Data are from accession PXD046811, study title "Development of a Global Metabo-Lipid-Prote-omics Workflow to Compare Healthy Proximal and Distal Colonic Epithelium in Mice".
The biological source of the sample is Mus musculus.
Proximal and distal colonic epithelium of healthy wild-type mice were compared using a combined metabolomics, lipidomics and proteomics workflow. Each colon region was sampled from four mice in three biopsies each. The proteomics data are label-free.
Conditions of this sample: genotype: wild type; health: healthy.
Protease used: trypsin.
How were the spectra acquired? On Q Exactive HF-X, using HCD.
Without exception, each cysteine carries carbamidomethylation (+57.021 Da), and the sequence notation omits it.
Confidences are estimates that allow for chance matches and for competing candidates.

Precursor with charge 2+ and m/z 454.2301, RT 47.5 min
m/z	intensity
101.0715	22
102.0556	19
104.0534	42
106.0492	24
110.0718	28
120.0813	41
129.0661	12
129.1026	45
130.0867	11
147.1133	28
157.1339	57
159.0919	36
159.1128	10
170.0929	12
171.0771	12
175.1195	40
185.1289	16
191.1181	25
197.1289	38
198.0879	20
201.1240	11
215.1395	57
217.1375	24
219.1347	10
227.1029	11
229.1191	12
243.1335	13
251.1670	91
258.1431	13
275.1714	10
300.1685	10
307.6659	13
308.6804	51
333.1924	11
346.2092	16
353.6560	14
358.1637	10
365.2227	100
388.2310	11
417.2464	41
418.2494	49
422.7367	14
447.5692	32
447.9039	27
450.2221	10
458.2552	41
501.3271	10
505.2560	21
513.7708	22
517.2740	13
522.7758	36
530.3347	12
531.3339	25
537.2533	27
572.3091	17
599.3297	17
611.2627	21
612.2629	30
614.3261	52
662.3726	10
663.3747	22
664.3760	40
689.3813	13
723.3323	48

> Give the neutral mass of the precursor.
The expression (m/z − 1.00728) × 2 evaluates to 906.446 Da.

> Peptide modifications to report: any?
No modifications to list.

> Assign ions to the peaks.
147.11 y1 | 450.22 y4 | 537.25 y5 | 723.33 y6 | 185.13 b2 | 129.10 y1-H2O | 130.09 y1-NH3 | 258.14 y2-H2O | 353.66 y6-NH3++ | 157.13 a2 | 102.06 imm E | 159.09 imm W

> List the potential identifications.
1. ALWSSSEK (98%)

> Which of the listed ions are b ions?
b2.

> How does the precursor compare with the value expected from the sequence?
Error +1.0 ppm vs. calculated m/z 454.2296.